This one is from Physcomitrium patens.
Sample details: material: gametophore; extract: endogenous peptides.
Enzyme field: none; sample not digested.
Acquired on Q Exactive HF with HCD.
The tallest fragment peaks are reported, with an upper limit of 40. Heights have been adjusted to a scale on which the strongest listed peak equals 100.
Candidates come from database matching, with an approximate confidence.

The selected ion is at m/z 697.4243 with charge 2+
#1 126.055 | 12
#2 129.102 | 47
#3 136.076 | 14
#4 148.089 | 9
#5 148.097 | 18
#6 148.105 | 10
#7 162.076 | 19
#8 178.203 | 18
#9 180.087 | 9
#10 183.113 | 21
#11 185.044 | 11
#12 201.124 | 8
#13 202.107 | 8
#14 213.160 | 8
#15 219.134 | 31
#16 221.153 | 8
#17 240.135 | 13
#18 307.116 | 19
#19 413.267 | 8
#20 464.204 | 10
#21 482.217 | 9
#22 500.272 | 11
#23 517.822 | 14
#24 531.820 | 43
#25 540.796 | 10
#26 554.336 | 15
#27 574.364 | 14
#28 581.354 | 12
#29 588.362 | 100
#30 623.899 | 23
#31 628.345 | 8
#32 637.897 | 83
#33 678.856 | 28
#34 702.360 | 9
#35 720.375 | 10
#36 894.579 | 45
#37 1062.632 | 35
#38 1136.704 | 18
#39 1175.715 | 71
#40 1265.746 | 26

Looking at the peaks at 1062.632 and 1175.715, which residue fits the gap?
The residue matching the gap of 113.083 is leucine or isoleucine (L/I), residue mass 113.084.

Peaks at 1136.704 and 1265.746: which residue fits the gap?
Subtraction gives 129.042, which matches the residue mass of glutamate (E) (129.043).

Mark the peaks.
- 219.134: y2
- 894.579: y8
- 1136.704: y10
- 1265.746: y11
- 500.272: b4
- 1062.632: b9
- 531.820: b9++
- 1175.715: b10
- 588.362: b10++
- 637.897: b11++
- 201.124: y2-H2O
- 240.135: b2-H2O
- 213.160: int IV

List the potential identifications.
KEEIPRVPIIVT (99%)